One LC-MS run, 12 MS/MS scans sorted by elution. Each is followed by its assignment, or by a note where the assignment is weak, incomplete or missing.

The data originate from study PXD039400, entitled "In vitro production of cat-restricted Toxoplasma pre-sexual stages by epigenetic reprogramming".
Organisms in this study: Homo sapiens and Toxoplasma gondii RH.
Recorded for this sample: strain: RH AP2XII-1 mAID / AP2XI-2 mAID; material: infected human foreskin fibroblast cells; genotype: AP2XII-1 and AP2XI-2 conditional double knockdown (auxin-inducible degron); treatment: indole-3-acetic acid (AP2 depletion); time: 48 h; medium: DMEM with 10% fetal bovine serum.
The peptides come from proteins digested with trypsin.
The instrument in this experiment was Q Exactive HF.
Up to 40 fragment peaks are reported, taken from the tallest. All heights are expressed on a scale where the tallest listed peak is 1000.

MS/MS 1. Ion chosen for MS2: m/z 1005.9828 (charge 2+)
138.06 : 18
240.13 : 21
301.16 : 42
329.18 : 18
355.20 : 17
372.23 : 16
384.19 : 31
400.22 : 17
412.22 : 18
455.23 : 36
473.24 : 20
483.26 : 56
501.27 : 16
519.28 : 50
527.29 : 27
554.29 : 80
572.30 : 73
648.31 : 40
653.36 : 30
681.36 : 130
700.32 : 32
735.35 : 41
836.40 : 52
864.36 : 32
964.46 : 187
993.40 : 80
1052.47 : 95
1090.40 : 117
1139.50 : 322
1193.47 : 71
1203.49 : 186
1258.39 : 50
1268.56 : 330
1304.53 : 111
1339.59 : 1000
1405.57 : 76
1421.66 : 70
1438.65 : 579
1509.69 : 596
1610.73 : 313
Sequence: VTGAATAVAESSETSEKDEK with an M+1 precursor [0.99]
Formula: C81H136N22O37
Explained intensity: 73%
From protein: La domain protein (BN1205_015960, B9Q5F3)
Organism: Toxoplasma gondii
Observed mass: 2009.951 Da (M+1 peak)
Peak identities: {"b3-H2O": 240.13, "b4": 329.18, "b5": 400.22, "b6-H2O": 483.26, "b6": 501.27, "y4": 519.28, "b7-H2O": 554.29, "b7": 572.30, "y5": 648.31, "b8-H2O": 653.36, "y6": 735.35, "y7": 836.40, "y9": 1052.47, "y10": 1139.50, "y11": 1268.56, "y12": 1339.59, "y13": 1438.65, "y14": 1509.69, "y15": 1610.73}

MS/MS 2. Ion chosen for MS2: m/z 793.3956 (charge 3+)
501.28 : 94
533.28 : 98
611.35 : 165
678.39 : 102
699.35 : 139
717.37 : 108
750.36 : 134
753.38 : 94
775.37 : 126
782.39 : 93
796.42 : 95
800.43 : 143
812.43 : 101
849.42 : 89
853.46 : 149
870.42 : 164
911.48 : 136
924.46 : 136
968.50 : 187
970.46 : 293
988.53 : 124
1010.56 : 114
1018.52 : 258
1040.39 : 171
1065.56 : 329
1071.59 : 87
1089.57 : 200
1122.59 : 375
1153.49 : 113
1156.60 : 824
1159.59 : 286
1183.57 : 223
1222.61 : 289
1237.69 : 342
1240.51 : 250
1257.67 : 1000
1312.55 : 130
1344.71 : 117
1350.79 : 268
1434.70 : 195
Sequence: APLQVGTEQSGDAGPDDEVLLHK with an M+2 precursor [0.80]
Observed mass: 2377.165 Da (M+2 peak)
Peak identities: {"y9²⁺": 533.28, "b8": 796.42, "y7": 853.46, "b9": 924.46, "y8": 968.50, "y9": 1065.56, "y10": 1122.59, "b12": 1183.57, "y14-H2O": 1434.70}

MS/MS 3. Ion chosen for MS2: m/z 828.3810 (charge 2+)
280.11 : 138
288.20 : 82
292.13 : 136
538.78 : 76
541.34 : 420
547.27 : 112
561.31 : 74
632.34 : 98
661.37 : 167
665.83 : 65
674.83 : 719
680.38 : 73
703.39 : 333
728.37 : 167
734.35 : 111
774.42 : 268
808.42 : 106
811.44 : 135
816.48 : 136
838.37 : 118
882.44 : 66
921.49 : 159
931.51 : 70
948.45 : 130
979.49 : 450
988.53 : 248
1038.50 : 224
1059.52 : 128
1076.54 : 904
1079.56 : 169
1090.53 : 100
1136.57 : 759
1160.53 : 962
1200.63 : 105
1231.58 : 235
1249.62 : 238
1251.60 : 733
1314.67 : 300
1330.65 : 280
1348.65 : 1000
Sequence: C[Carbamidomethyl]FPN[Deamidated]GTGFAAASIEGR [0.90]
Formula: C71H106N20O24S
Explained intensity: 44%
From protein: Mitotic checkpoint protein BUB3, putative (BN1205_006410, B9PQ50)
Organism: Toxoplasma gondii
Observed mass: 1654.747 Da
Peak identities: {"a2": 280.11, "y5": 561.31, "y6": 632.34, "y14-H2O²⁺": 665.83, "y14²⁺": 674.83, "y7": 703.39, "y8": 774.42, "y9": 921.49, "y11": 1079.56, "y12": 1136.57, "y13": 1251.60, "y14-H2O": 1330.65, "y14": 1348.65}

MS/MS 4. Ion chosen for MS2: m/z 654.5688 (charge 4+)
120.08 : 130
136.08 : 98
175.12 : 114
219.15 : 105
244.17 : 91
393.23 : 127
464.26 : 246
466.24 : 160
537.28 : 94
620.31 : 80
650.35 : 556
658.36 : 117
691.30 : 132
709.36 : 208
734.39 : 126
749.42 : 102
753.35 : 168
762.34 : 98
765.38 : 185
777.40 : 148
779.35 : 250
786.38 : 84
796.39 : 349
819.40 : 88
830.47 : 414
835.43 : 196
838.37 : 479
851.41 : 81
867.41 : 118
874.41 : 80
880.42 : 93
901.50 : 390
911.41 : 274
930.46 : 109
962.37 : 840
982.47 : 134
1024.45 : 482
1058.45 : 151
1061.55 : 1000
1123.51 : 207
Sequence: DH[Carbamidomethyl]KVIVWTLNDNPDDSGSVGYAR [0.20]; or DHK[Carbamidomethyl]VIVWTLNDNPDDSGSVGYAR [0.15]
Observed mass: 2614.246 Da
Peak identities, assuming the first: {"imm Y": 136.08, "y1": 175.12, "y4": 466.24, "b4": 537.28, "b5": 650.35, "y7": 709.36, "b6": 749.42, "y8-NH3": 779.35, "y8": 796.39, "y9": 911.41, "b17²⁺": 982.47, "y11": 1123.51}

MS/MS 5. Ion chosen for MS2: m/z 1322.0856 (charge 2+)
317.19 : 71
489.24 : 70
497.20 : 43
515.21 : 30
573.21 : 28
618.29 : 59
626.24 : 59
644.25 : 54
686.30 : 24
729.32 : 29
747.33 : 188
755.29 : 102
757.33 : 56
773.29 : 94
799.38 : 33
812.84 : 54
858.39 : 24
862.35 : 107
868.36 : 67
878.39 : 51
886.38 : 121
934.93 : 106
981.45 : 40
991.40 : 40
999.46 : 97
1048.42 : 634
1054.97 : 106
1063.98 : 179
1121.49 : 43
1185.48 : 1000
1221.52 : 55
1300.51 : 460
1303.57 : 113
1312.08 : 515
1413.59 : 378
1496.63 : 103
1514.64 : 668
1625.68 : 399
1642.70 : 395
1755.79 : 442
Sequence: EAAQDEELLQTLDHGEDEEGDAAR with an M+2 precursor [0.99]
Formula: C106H165N31O48
Explained intensity: 95%
From protein: Eukaryotic translation initiation factor 3 subunit E (BN1205_020770, B6KDN0)
Organism: Toxoplasma gondii
Observed mass: 2642.157 Da (M+2 peak)
Peak identities: {"y3": 317.19, "y5": 489.24, "b5-H2O": 497.20, "b5": 515.21, "y6": 618.29, "b6-H2O": 626.24, "b6": 644.25, "y7-H2O": 729.32, "y7": 747.33, "b7-H2O": 755.29, "b7": 773.29, "a8": 858.39, "y8": 862.35, "b8-H2O": 868.36, "y16²⁺": 878.39, "b8": 886.38, "y17²⁺": 934.93, "b9-H2O": 981.45, "y9": 991.40, "b9": 999.46, "y10": 1048.42, "y19-H2O²⁺": 1054.97, "y19²⁺": 1063.98, "y20²⁺": 1121.49, "y11": 1185.48, "y12": 1300.51, "p-H2O²⁺": 1312.08, "y13": 1413.59, "y14-H2O": 1496.63, "y14": 1514.64, "y15-NH3": 1625.68, "y15": 1642.70, "y16": 1755.79}

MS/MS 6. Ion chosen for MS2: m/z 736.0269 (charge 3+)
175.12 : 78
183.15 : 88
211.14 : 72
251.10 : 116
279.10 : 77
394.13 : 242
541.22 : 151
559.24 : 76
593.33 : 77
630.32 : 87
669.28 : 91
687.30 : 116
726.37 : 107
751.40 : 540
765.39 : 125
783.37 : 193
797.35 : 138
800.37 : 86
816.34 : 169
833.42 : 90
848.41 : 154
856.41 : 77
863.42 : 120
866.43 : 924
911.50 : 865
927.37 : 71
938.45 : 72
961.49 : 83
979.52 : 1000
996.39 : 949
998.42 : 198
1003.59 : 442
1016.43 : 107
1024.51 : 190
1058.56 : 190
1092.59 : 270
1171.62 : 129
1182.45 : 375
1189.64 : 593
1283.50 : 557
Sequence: ETEQAQEEAPIIDGTGELFK with an M+1 precursor [0.90]
Formula: C95H149N23O37
Explained intensity: 49%
From protein: Putative eukaryotic initiation factor-2 beta (BN1205_061840, B9PW77)
Organism: Toxoplasma gondii
Observed mass: 2205.059 Da (M+1 peak)
Peak identities: {"int(PI-CO)": 183.15, "int(PI)": 211.14, "b5-H2O": 541.22, "b5": 559.24, "y5": 593.33, "b6-H2O": 669.28, "b6": 687.30, "y7": 751.40, "b7": 816.34, "y8-H2O": 848.41, "y8": 866.43, "b8-H2O": 927.37, "y9-H2O": 961.49, "y9": 979.52, "b9-H2O": 998.42, "b9": 1016.43, "y10": 1092.59, "y11-H2O": 1171.62, "y11": 1189.64}

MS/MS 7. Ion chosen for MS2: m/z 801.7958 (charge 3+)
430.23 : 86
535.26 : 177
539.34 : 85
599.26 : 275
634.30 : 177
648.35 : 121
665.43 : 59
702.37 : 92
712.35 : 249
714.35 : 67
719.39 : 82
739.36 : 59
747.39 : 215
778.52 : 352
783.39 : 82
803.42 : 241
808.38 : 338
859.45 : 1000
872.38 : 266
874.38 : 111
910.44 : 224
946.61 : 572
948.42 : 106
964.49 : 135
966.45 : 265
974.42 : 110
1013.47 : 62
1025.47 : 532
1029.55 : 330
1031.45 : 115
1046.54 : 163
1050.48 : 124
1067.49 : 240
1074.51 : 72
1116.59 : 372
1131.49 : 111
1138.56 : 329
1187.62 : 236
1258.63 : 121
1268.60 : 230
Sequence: KPLVGGLLPAPTAASGLPQDVSSVK with an M+1 precursor [0.90]
Formula: C108H184N28O33
Explained intensity: 35%
From protein: Uncharacterized protein (BN1205_037710, B6KT35)
Organism: Toxoplasma gondii
Observed mass: 2402.366 Da (M+1 peak)
Peak identities: {"y8²⁺": 430.23, "b7": 665.43, "b8": 778.52, "y8": 859.45, "b10": 946.61, "y10": 1029.55, "y11": 1116.59, "y12": 1187.62}

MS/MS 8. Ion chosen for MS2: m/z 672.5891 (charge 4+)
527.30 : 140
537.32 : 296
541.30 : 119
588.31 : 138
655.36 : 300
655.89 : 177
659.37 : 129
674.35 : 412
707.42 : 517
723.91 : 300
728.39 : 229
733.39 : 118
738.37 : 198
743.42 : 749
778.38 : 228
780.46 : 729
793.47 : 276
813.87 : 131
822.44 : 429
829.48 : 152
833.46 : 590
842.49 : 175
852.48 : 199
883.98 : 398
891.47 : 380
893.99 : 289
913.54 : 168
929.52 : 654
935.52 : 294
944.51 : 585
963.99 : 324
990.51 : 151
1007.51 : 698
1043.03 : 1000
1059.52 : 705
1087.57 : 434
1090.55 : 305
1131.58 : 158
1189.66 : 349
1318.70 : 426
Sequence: SASGEGLASC[Carbamidomethyl]TPLHEFLSVSAQRPGK with an M+1 precursor [0.90]
Formula: C114H184N34O39S
Explained intensity: 44%
Observed mass: 2686.327 Da (M+1 peak)
Peak identities: {"y13²⁺": 728.39, "y20³⁺": 733.39, "y7": 743.42, "b16-H2O²⁺": 813.87, "y15²⁺": 833.46, "y8": 842.49, "y16²⁺": 883.98, "y9": 929.52, "y17²⁺": 963.99, "y18²⁺": 1007.51, "y19²⁺": 1043.03, "y20-H2O²⁺": 1090.55, "y11": 1189.66, "y12": 1318.70}

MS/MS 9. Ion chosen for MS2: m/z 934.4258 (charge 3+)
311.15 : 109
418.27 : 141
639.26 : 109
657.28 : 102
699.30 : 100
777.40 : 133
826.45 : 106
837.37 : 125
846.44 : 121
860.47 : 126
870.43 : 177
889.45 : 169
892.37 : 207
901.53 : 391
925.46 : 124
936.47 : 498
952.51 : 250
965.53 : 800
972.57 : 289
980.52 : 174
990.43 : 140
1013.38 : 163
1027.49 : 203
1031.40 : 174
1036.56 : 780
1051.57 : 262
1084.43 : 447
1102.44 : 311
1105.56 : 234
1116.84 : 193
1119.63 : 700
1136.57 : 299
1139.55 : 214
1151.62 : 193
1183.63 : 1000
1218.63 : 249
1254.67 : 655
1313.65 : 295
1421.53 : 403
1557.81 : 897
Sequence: EGAAEQAGDDSAEEDAAFASM[Oxidation]TVLSALK with an M+1 precursor [0.90]
Formula: C115H182N30O49S
Explained intensity: 44%
From protein: Importin-beta N-terminal domain-containing protein (BN1205_063990, V4ZJA7)
Organism: Toxoplasma gondii
Observed mass: 2800.256 Da (M+1 peak)
Peak identities: {"y4": 418.27, "b7-H2O": 639.26, "b7": 657.28, "y9-CH4SO": 901.53, "y9": 965.53, "y10-CH4SO": 972.57, "b11-H2O": 1013.38, "b11": 1031.40, "y10": 1036.56, "b12-H2O": 1084.43, "b12": 1102.44, "y11": 1183.63, "y12": 1254.67}

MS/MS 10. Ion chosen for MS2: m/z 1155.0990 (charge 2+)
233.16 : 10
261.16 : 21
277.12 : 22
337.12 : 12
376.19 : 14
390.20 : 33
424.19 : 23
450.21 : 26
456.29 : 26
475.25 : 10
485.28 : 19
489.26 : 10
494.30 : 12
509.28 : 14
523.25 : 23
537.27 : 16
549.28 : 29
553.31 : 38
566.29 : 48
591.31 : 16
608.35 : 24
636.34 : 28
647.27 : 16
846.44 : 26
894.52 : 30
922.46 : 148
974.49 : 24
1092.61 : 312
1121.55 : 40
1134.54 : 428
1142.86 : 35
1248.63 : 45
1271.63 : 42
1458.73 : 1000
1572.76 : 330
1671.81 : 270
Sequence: LFEFVVNPNLPDQLDEVYR with an M+2 precursor [0.99]
Formula: C107H159N25O32
Explained intensity: 77%
From protein: non-specific serine/threonine protein kinase (BN1205_008790, B9QHU8)
Organism: Toxoplasma gondii
Observed mass: 2308.183 Da (M+2 peak)
Peak identities: {"a2": 233.16, "b2": 261.16, "int(FE)": 277.12, "int(EFV)": 376.19, "b3": 390.20, "int(FEF)": 424.19, "int(EFVV)": 475.25, "int(FEFV)": 523.25, "b4": 537.27, "y4-NH3": 549.28, "y4": 566.29, "a5": 608.35, "b5": 636.34, "y7": 922.46, "y9": 1134.54, "y12": 1458.73, "y13": 1572.76, "y14": 1671.81}

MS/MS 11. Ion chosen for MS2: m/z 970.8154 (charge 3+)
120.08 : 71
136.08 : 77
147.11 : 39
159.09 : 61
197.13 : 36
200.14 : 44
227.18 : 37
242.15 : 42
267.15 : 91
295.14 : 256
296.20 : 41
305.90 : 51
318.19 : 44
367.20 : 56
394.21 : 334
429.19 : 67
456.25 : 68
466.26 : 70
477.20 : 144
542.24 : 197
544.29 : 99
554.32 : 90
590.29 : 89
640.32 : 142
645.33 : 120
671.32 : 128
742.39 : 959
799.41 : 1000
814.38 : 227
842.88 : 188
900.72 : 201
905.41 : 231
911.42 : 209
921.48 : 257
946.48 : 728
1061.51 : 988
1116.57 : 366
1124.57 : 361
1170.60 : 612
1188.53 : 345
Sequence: FFVVPSYEIYGGVGGLYDFGPPGC[Carbamidomethyl]ALK with an M+1 precursor [0.90]
Formula: C140H197N29O37S
Explained intensity: 52%
From protein: glycine--tRNA ligase (BN1205_077460, B9QBW5)
Organism: Toxoplasma gondii
Observed mass: 2909.424 Da (M+1 peak)
Peak identities: {"imm F": 120.08, "imm Y": 136.08, "y1": 147.11, "int(VP)": 197.13, "a2": 267.15, "b2": 295.14, "int(VVP)": 296.20, "b3": 394.21, "int(PSYE)": 477.20, "y7": 742.39, "y8": 799.41, "y9": 946.48, "y10": 1061.51}

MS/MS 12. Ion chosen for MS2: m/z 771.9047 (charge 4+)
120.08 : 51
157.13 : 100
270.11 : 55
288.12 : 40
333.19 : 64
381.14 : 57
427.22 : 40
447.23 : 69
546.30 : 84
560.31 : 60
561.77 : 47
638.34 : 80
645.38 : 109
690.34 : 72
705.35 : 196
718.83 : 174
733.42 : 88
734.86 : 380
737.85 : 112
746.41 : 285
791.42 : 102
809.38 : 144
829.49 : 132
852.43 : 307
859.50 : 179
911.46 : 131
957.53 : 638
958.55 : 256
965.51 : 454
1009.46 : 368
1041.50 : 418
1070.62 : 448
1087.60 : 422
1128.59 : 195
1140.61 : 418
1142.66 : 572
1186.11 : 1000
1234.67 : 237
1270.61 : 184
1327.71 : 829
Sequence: ALEGTELN[Deamidated]GASLHDLAEKFEVISLNVWK [0.90]
Formula: C139H218N34O45
Explained intensity: 30%
From protein: Putative transmembrane protein (BN1205_045810, B9QFL1)
Organism: Toxoplasma gondii
Observed mass: 3083.590 Da
Peak identities: {"imm F": 120.08, "a2": 157.13, "int(EGT)": 288.12, "y2": 333.19, "y4": 546.30, "y6": 746.41, "y7": 859.50, "y8": 958.55, "y9": 1087.60, "y20²⁺": 1128.59, "y21²⁺": 1186.11, "y10": 1234.67}